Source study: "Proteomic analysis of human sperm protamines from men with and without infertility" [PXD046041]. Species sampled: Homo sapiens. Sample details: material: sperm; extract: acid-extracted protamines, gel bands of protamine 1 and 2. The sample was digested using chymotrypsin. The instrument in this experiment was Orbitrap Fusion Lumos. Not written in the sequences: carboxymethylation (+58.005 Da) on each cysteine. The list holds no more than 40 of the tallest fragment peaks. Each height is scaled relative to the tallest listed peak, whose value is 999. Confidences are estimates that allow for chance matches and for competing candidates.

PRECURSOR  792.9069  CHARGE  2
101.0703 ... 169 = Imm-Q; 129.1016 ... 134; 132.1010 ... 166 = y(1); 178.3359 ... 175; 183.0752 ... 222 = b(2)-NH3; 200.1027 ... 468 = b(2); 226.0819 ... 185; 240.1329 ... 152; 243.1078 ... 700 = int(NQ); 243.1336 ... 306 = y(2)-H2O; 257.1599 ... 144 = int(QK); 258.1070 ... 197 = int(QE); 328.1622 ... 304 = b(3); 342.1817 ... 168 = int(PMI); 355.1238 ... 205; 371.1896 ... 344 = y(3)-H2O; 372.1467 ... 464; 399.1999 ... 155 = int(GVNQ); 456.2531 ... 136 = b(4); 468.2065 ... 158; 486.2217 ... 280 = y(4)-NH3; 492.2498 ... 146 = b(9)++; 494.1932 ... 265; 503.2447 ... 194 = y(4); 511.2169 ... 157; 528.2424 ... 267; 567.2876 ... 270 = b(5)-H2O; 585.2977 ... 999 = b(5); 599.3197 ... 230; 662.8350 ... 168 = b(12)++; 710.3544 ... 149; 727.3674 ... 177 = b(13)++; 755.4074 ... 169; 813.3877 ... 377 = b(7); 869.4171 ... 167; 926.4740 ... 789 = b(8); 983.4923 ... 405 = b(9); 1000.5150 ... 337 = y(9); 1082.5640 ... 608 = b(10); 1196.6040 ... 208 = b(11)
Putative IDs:
- AQQKEPMIGVNQEL [99%]
Elemental formula: C67H113N19O23S; Precursor error: +0.9 ppm; Bonds covered: 11 of 13; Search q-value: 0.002; Neutral mass: 1583.799 Da; Termini: one end was not made by the enzyme; Order not shown by the fragments: A1-Q2, P6-M7